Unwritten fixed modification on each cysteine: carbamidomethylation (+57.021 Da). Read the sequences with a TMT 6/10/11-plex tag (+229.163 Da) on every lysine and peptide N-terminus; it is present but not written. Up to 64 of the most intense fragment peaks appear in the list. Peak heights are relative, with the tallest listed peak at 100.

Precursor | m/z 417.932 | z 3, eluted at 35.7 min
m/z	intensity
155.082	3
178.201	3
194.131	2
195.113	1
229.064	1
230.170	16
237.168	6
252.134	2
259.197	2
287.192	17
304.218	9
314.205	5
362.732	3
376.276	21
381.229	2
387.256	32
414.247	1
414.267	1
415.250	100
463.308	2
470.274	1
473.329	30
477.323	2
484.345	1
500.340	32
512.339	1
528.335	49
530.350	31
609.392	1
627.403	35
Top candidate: GQLPPGPK
ID confidence: confident, 99%
Mods: only the fixed ones; Molecular formula: C52[13C]8H100N12[15N]2O14; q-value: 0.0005; Protein match: Cytochrome P450 2F2 (Cyp2f2, P33267); Residues: 28-35
Peaks accounted for:
- y1, 376.276
- y2, 473.329
- y2^2, 237.168
- y3, 530.350
- y4, 627.403
- y4^2, 314.205
- y5^2, 362.732
- b1, 287.192
- b2, 415.250
- b3, 528.335
- y3-H2O, 512.339
- y4-H2O, 609.392
- a1, 259.197
- a2, 387.256
- a3, 500.340
- int PG, 155.082
- int PP, 195.113
- int PPG, 252.134
- intact tag, 230.170

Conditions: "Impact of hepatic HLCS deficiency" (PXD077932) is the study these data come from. The sample analysed here came from Mus musculus. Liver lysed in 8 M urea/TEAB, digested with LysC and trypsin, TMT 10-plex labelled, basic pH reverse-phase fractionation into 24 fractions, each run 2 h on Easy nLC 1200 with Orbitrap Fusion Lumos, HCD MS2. Conditions of this sample: run type: fraction series; material: liver; genotype: Hlcs floxed; time: 24 h fasted; tmt mix: eGFP-injected control and iCre-injected Hlcs liver knockout; fraction: 5. Digest: trypsin. The instrument was Orbitrap Fusion Lumos, and the fragmentation method was HCD.